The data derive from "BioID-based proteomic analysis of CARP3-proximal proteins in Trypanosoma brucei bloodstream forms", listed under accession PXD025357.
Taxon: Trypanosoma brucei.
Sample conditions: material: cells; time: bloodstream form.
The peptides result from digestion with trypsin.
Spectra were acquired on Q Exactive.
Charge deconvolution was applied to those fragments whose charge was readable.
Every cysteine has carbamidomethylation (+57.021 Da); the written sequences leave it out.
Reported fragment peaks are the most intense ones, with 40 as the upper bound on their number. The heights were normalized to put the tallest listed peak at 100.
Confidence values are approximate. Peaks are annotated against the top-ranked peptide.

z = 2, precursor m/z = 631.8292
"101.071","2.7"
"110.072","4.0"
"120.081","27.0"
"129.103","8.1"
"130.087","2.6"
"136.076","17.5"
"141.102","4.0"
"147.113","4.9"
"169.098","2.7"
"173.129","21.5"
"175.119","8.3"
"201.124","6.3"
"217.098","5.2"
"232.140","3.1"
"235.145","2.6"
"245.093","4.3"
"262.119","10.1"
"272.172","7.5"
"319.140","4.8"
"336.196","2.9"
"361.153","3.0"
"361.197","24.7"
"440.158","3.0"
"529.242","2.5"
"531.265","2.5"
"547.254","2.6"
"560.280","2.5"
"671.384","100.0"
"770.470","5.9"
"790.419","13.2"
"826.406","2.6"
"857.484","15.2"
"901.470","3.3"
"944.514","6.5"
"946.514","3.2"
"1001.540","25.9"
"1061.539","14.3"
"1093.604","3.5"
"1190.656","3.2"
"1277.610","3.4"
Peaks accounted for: {"y7": 671.384, "imm F": 120.081, "y11": 1001.540, "y9": 857.484, "b2": 262.119, "y1": 175.119, "y10": 944.514, "b3": 319.140, "b2-NH3": 245.093, "int. PA-CO": 141.102, "y2": 232.140, "y7^2": 336.196, "int. PA": 169.098}
Top candidate: FNGSSVPASAIGR
Confidence: high
PTMs: none; Calculated mass: 1261.6415 Da; Precursor error: +1.9 ppm; Share of listed intensity explained: 55%; Bond coverage: 6 of 12; Organism: Trypanosoma brucei; Precursor neutral mass: 1261.644 Da